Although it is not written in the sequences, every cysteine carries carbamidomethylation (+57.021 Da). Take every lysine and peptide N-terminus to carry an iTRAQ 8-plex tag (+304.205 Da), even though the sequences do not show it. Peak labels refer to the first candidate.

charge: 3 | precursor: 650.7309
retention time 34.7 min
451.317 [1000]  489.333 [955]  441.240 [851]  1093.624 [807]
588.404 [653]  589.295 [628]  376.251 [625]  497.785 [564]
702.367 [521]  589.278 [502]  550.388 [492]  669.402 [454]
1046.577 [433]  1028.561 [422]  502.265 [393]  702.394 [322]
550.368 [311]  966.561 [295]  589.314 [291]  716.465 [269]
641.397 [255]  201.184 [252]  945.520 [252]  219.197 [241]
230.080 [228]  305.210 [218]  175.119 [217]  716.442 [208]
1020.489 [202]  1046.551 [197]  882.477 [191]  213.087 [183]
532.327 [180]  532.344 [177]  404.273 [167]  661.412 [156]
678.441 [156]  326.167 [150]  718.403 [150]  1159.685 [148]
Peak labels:
- 376.251: b1
- 451.317: y1
- 489.333: b2
- 550.388: y2
- 588.404: b3
- 661.412: y3-NH3
- 678.441: y3
- 716.465: b4
- 945.520: b6
- 1028.561: b7-H2O
- 1046.577: b7
- 1159.685: b8
Candidate peptides:
1. ALVQNDTLLQVK [0.99]
Explained intensity: 38%; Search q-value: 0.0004; Protein's organism: Felis catus; Observed mass: 1949.171 Da; Residues the ladder does not order: N5-D6

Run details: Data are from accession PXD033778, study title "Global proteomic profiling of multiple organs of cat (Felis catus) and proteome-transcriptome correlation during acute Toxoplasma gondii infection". Species: Felis catus. Conditions of this sample: time: 7 days post-infection. Enzyme used for proteolysis: trypsin. The data come from TripleTOF 5600.